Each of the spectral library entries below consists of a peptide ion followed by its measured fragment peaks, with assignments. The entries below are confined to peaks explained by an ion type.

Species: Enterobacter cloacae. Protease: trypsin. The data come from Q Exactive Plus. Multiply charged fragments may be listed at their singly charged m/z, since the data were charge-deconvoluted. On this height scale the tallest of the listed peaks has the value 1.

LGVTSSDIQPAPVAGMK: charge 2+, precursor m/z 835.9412
129.103(0.15) "y1-H2O",147.113(0.07) "y1",157.098(0.03) "int GV",
169.097(0.06) "int PA",169.134(0.05) "int PV-CO",171.113(0.09) "b2",
173.129(0.04) "int VT-CO",189.088(0.03) "int TS",197.129(0.04) "int PV",
201.124(0.07) "int VT",226.119(0.06) "int QP",242.151(0.05) "int IQ",
270.181(0.06) "b3",353.221(0.06) "b4-H2O",371.233(0.04) "b4",
391.149(0.08) "int TSSD",406.214(0.06) "y4",602.337(0.32) "y6",
660.325(0.06) "b7",673.371(0.04) "y7",770.427(1.00) "y8",
881.456(0.30) "y9-NH3",898.485(0.11) "y9",901.458(0.03) "b9",
1011.570(0.14) "y10",1126.588(0.13) "y11",1213.634(0.10) "y12",
1300.659(0.24) "y13",1401.706(0.08) "y14"
Chance of being right: 99%

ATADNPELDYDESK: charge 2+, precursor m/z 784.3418
129.103(0.09) "y1-H2O",130.086(0.03) "y1-NH3",136.075(0.04) "Y immonium",
145.097(0.09) "a2",147.113(0.06) "y1",155.082(0.12) "b2-H2O",
173.093(0.14) "b2",199.107(0.04) "int PE-CO",226.119(0.13) "b3-H2O",
227.103(0.05) "int PE",230.077(0.02) "int DN",234.145(0.08) "y2",
245.077(0.02) "int DE",288.120(0.03) "int TAD",301.115(0.04) "int ADN",
340.188(0.03) "int PEL",341.147(0.03) "b4-H2O",345.178(0.03) "y3-H2O",
359.156(0.05) "b4",363.189(0.03) "y3",455.216(0.06) "int PELD",
456.173(0.04) "b5-NH3",473.200(0.06) "b5",478.217(0.08) "y4",
539.240(0.02) "y9-H2O 2+",641.281(0.17) "y5",733.308(0.06) "int PELDYD",
756.308(0.18) "y6",869.391(0.16) "y7",980.429(0.03) "y8-H2O",
998.435(0.08) "y8",1077.480(0.02) "y9-H2O",1095.487(1.00) "y9",
1209.530(0.09) "y10",1395.602(0.04) "y12"
Chance of being right: 99%

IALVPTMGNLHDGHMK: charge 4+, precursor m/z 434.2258
129.103(0.34) "y1-H2O",130.087(0.31) "y1-NH3",147.113(0.46) "y1",
157.134(0.68) "a2",185.129(1.00) "b2",278.154(0.23) "y2",
284.198(0.12) "int ALV",298.213(0.55) "b3",303.112(0.08) "int MGN",
369.286(0.17) "a4",397.281(0.26) "b4",472.235(0.17) "y4",
587.262(0.23) "y5",724.319(0.76) "y6",837.408(0.10) "y7",
1008.472(0.78) "y9",1139.511(0.53) "y10",1222.545(0.15) "y11-H2O",
1240.563(0.12) "y11",1319.602(0.12) "y12-H2O",1337.609(0.08) "y12"
Chance of being right: 99%

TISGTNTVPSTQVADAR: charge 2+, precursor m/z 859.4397
175.119(0.05) "y1",187.144(0.08) "a2",215.138(0.04) "b2",
246.157(0.11) "y2",302.171(0.01) "b3",442.231(0.01) "b5-H2O",
657.324(0.03) "b7-H2O",756.393(0.02) "b8-H2O",757.368(0.01) "b8-NH3",
847.424(0.01) "y8",944.481(1.00) "y9",1043.552(0.09) "y10",
1144.601(0.09) "y11",1258.638(0.06) "y12",1503.748(0.06) "y15"
Chance of being right: 99%